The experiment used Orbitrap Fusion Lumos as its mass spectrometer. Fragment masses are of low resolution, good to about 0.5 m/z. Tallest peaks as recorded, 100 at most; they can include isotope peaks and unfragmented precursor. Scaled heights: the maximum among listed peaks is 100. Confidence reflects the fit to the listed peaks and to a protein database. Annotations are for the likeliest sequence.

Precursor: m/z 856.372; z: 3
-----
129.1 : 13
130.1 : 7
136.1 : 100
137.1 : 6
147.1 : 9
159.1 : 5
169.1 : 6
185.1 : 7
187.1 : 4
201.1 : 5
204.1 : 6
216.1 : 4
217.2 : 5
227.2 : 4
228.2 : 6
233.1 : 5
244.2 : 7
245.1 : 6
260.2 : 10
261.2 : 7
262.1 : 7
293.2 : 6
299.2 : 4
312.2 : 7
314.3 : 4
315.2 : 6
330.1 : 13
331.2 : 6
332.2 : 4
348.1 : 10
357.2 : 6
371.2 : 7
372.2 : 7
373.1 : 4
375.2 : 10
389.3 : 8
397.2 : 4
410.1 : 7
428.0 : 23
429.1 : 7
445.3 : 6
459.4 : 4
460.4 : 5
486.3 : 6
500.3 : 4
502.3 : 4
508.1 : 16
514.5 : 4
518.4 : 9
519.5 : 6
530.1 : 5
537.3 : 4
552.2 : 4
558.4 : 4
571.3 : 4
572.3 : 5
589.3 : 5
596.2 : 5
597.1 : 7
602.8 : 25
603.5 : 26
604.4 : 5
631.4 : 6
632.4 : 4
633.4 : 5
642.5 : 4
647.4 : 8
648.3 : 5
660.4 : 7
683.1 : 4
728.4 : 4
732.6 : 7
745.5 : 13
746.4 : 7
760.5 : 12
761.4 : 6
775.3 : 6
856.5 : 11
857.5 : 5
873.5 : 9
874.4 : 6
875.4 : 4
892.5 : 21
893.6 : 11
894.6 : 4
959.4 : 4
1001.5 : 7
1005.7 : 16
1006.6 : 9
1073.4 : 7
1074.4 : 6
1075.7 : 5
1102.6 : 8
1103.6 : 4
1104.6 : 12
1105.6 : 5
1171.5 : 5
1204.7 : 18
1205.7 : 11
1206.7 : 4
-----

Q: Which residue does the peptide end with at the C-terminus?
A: Lysine, symbol K.

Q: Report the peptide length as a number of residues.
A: Residue count: 21.

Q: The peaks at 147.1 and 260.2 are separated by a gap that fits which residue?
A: Difference 113.1, in line with leucine or isoleucine (L/I) (residue mass 113.1).

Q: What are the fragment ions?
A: y1 +K (147.1), y2 +L (260.2), y3 +E (389.3), y4 +E (518.4), y5 +L (631.4), y6 +N (745.5), y7 +F (892.5), y8 +L (1005.7), y9 +V (1104.6), b2 +SK (216.1), b4 +DE (460.4), b5 +E (589.3), b6 +A (660.4), b7 +D (775.3), b10 +S(ph)DN (1171.5), y1-H2O (129.1), b9-H3PO4 (959.4), b10-H3PO4 (1073.4), b10-H3PO4^2+ (537.3), immonium Y (136.1), y6 iso1 (746.4), y7 iso1 (893.6), y8 iso1 (1006.6), b10-H3PO4 iso1 (1074.4)

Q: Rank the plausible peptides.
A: SKDEEADS(ph)DNYEVLFNLEELK
Confidence: 98%

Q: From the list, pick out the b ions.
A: b2, b4, b5, b6, b7 and b10.